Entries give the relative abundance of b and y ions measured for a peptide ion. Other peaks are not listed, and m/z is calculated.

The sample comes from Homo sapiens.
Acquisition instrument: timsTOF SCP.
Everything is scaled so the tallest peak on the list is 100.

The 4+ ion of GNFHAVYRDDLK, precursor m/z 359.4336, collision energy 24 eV
```text
260.197|71 (y2)
375.224|84 (y3)
454.745|43 (y7++)
490.251|52 (y4)
490.264|60 (y8++)
558.793|100 (y9++)
626.305|17 (b6)
646.352|6 (y5)
809.415|27 (y6)
908.484|25 (y7)
979.521|15 (y8)
```

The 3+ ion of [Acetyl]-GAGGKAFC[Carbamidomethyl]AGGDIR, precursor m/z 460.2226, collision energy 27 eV
```text
403.230|40 (y3)
413.214|69 (b5)
448.208|100 (y8++)
460.208|66 (b10++)
460.251|70 (y4)
483.727|86 (y9++)
484.251|59 (b6)
517.273|32 (y5)
588.310|75 (y6)
631.320|54 (b7)
748.341|59 (y7)
791.350|13 (b8)
```

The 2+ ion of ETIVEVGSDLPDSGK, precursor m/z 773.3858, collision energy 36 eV
```text
443.250|46 (b4)
503.246|100 (y5)
572.293|45 (b5)
671.361|67 (b6)
818.389|74 (y8)
974.479|71 (y10)
1103.521|40 (y11)
1202.590|55 (y12)
```

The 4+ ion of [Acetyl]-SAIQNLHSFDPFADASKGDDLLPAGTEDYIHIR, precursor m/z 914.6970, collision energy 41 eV
```text
314.171|17 (b3)
425.262|26 (y3)
442.230|16 (b4)
473.243|22 (y7++)
523.767|28 (y8++)
538.346|46 (y4)
552.278|29 (y9++)
556.273|11 (b5)
587.796|23 (y10++)
626.801|22 (b11++)
636.323|100 (y11++)
669.357|32 (b6)
692.865|32 (y12++)
701.409|29 (y5)
735.854|24 (b13++)
793.368|21 (b14++)
806.416|22 (b7)
806.920|34 (y14++)
816.436|26 (y6)
893.448|19 (b8)
945.479|25 (y7)
1022.474|36 (b19++)
1046.526|13 (y8)
1079.987|24 (b20++)
1103.548|24 (y9)
1129.058|6 (y21++)
1136.529|20 (b21++)
1155.543|14 (b10)
1174.585|18 (y10)
1271.638|11 (y11)
1277.116|16 (b24++)
1420.672|14 (b27++)
```

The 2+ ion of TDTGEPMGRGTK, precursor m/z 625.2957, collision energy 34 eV
```text
318.130|100 (b3)
375.151|76 (b4)
504.194|54 (b5)
518.305|56 (y5)
649.345|76 (y6)
746.398|96 (y7)
875.440|56 (y8)
932.462|56 (y9)
```